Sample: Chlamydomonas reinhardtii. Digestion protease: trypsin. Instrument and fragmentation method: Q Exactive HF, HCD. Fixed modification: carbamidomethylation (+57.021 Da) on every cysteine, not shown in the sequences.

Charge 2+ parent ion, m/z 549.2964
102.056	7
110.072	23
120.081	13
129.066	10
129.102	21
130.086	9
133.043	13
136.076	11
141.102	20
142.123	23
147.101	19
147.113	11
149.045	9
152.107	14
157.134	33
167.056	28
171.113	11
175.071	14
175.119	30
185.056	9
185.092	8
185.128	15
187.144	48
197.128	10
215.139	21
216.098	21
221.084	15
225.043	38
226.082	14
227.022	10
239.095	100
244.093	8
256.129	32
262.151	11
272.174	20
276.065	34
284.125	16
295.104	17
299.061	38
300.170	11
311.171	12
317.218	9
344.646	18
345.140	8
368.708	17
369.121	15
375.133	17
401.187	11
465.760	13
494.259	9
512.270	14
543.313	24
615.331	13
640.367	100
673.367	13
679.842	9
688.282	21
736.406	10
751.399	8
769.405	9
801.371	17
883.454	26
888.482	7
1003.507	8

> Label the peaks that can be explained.
* 102.056 = immonium E
* 129.102 = y1-H2O+
* 130.086 = y1-NH3+
* 147.113 = y1+
* 187.144 = a2+
* 197.128 = b2-H2O+
* 215.139 = b2+
* 284.125 = internal-PEG
* 311.171 = b3-H2O+
* 317.218 = y3+
* 345.140 = internal-TNE
* 494.259 = internal-PPEGL
* 543.313 = y5+
* 640.367 = y6+
* 751.399 = y7-H2O+
* 769.405 = y7+
* 883.454 = y8+

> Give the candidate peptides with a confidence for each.
* LTNEPPEGLK, probability 0.99

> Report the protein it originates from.
Uncharacterized protein (CHLRE_09g403800v5, A8J1M5), residues 4085 to 4094.

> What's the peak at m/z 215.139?
At m/z 215.139: b2+, corresponding to the first 2 residues (LT), charge 1+.